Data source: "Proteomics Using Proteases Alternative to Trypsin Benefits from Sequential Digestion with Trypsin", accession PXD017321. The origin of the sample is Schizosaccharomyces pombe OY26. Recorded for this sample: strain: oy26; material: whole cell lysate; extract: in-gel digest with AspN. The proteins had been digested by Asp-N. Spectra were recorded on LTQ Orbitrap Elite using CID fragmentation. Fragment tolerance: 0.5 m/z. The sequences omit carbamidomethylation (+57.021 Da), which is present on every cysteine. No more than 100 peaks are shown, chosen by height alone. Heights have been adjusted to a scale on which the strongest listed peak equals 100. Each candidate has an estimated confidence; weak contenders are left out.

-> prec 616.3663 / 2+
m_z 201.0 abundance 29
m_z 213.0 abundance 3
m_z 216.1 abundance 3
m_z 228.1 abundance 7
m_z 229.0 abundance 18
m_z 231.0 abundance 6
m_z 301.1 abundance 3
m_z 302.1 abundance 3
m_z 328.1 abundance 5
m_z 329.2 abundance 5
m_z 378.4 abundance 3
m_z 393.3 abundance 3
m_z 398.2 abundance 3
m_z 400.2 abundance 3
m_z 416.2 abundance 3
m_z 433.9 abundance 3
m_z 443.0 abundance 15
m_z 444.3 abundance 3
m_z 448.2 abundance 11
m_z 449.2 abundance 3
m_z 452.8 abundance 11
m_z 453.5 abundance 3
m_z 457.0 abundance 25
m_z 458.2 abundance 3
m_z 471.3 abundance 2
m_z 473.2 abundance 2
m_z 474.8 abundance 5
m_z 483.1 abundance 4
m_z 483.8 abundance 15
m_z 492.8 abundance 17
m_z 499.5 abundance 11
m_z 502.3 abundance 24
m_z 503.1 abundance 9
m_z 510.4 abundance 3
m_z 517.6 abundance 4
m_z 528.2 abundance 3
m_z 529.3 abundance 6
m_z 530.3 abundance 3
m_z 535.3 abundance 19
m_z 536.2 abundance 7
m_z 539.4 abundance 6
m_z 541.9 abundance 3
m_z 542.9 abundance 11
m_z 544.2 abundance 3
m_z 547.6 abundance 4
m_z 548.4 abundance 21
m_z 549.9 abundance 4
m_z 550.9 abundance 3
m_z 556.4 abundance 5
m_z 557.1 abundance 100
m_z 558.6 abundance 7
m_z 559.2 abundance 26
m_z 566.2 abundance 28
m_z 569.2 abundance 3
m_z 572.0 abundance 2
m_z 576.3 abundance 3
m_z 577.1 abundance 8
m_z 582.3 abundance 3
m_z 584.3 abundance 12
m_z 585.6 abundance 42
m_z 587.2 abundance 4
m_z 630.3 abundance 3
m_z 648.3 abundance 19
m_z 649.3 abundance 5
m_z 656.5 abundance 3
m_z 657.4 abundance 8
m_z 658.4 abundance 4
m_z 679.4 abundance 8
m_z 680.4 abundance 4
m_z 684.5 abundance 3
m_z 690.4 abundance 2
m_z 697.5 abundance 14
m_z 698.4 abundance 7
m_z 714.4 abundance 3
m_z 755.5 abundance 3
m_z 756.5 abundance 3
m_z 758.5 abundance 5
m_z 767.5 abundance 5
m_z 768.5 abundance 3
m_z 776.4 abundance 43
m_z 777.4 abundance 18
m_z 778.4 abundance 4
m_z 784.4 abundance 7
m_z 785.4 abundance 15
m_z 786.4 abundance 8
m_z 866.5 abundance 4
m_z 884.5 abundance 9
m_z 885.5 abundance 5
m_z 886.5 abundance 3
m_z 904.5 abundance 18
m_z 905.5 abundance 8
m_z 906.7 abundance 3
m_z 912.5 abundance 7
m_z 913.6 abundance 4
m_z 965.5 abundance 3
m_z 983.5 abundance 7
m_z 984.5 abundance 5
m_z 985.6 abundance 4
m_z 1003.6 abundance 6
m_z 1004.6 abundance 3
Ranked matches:
- DIVKKISKAET 0.99
Formula: C54H98N14O18 | Calculated mass: 1230.7184 Da | Explained intensity: 54% | Bonds covered: 9 of 10 | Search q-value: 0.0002 | Order not shown by the fragments: D1-I2
Interpreted peaks:
mz,ion
201.0,a2
229.0,b2
231.0,y2-H2O
302.1,y3-H2O
328.1,b3
448.2,y4
449.2,y4 13C
452.8,y8++
457.0,b8++
502.3,y9++
535.3,y5
536.2,y5 13C
557.1,b10++
584.3,b5
630.3,y6-H2O
648.3,y6
649.3,y6 13C
679.4,b6-H2O
697.5,b6
698.4,b6 13C
758.5,y7-H2O
767.5,b7-NH3
768.5,b7-NH3 13C
776.4,y7
777.4,y7 13C
784.4,b7
884.5,a8
904.5,y8
905.5,y8 13C
912.5,b8
913.6,b8 13C
983.5,b9
984.5,b9 13C
1003.6,y9
1004.6,y9 13C